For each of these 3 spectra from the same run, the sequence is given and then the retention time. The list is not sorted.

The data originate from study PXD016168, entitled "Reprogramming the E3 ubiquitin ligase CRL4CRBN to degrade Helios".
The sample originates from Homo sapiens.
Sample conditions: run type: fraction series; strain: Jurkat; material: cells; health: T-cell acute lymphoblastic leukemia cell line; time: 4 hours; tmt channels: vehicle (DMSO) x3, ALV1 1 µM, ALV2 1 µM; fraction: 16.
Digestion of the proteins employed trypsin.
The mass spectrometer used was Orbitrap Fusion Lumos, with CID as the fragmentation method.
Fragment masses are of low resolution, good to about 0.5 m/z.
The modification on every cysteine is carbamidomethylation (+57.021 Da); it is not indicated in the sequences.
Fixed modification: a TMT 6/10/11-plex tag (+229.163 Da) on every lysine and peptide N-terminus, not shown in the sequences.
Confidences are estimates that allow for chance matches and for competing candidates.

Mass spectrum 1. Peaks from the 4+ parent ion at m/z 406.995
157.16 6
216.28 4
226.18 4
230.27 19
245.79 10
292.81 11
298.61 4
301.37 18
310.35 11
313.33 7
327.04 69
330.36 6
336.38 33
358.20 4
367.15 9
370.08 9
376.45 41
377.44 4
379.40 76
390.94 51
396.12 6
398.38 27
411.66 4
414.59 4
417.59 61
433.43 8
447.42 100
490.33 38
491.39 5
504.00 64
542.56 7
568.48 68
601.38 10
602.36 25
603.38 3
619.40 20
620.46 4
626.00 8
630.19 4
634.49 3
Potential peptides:
1. HYLHIIENK (confidence 99%)
Ions assigned:
245.79,y2 2+
310.35,y3 2+
336.38,b6 3+
367.15,b1
376.45,y1
377.44,y1 isotope
379.40,b7 3+
390.94,b4 2+
417.59,b8 3+
447.42,b5 2+
490.33,y2
491.39,y2 isotope
504.00,b6 2+
568.48,b7 2+
601.38,y3-H2O
602.36,y3-NH3
603.38,y3-NH3 isotope
619.40,y3
620.46,y3 isotope
630.19,y8 2+
Retention time: 54.3 min

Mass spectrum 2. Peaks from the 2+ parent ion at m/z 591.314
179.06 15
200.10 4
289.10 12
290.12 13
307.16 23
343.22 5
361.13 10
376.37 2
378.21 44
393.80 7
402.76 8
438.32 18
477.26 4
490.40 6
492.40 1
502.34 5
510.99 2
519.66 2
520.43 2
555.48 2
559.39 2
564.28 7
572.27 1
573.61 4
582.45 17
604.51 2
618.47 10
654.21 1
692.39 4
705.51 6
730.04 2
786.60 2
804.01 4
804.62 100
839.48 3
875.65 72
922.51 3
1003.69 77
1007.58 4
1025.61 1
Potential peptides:
1. LFQSVAQC (confidence 99%)
Ions assigned:
179.06,y1
289.10,y2-H2O
290.12,y2-NH3
307.16,y2
343.22,b1
361.13,y3-NH3
378.21,y3
477.26,y4
490.40,b2
564.28,y5
582.45,precursor-H2O 2+
618.47,b3
692.39,y6
705.51,b4
786.60,b5-H2O
804.62,b5
839.48,y7
875.65,b6
1003.69,b7
Retention time: 103.6 min

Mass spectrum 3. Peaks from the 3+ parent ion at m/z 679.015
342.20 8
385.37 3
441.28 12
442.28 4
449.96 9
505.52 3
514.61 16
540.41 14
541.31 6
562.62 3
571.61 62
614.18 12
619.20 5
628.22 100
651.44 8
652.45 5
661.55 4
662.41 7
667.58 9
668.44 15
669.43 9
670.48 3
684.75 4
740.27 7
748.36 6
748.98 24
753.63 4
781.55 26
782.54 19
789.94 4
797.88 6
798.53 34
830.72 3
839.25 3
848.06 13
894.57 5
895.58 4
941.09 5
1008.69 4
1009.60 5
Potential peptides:
1. HLCEEENLLQVVWH (confidence 99%)
Ions assigned:
342.20,y2
385.37,b4 2+
441.28,y3
442.28,y3 isotope
449.96,b5 2+
514.61,b6 2+
540.41,y4
541.31,y4 isotope
571.61,b7 2+
628.22,b8 2+
651.44,y5-NH3
668.44,y5
669.43,y5 isotope
748.36,b10 2+
781.55,y6
797.88,b11 2+
894.57,y7
1008.69,y8
1009.60,b6-H2O
Retention time: 164.6 min